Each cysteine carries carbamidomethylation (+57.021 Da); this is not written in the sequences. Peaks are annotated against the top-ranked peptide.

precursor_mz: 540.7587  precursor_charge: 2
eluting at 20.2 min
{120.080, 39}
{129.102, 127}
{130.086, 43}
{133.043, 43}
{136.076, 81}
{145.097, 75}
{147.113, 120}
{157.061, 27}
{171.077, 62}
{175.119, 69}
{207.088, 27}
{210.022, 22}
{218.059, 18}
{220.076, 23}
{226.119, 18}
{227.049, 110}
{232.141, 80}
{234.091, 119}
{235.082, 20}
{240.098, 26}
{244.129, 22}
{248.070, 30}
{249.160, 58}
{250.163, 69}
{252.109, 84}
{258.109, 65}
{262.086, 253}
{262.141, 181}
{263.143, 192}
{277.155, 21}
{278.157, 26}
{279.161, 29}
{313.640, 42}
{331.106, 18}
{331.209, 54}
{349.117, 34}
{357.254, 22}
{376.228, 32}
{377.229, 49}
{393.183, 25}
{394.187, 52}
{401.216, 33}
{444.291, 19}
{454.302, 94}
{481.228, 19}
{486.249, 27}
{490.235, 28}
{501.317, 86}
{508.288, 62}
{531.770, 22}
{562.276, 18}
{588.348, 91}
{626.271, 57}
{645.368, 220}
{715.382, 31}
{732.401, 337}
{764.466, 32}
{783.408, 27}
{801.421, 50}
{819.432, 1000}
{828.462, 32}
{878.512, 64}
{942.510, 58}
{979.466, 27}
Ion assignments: 175.12 is y1+, 232.14 is y2+, 331.21 is y3+, 444.29 is y4+, 501.32 is y5+, 588.35 is y6+, 645.37 is y7+, 732.40 is y8+, 819.43 is y9+, 979.47 is y10+, 490.24 is y10++, 262.09 is b2+, 349.12 is b3+, 801.42 is y9-H2O+, 401.22 is y9-H2O++, 481.23 is y10-H2O++, 331.11 is b3-H2O+, 234.09 is a2+, 220.08 is int CS-CO, 248.07 is int CS, 133.04 is imm(C(cam))
Possible identities: {"TCSSGSGLVGR": "near certain"}
Mods: only the fixed ones
Monoisotopic mass: 1079.5030 Da
Precursor error: -0.1 ppm
Order not fixed by the main ion series: none
Apparently also in the isolation window: HNLNM[Oxidation]PPLK (2+), giving 147.11 is y1+, 252.11 is b2+, 454.30 is y4+, 626.27 is b5+, 715.38 is y6+, 828.46 is y7+, 942.51 is y8+

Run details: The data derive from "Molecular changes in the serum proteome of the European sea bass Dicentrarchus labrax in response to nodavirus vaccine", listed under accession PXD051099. Source species: Dicentrarchus labrax. Serum proteins run briefly into SDS-PAGE, excised as a single band, trypsin digested; peptides separated by reverse-phase nanoLC (Vanquish Neo) and analysed label-free on an Orbitrap Exploris 480. Recorded for this sample: material: blood serum. The protease here was trypsin. Instrument for these spectra: Orbitrap Exploris 480.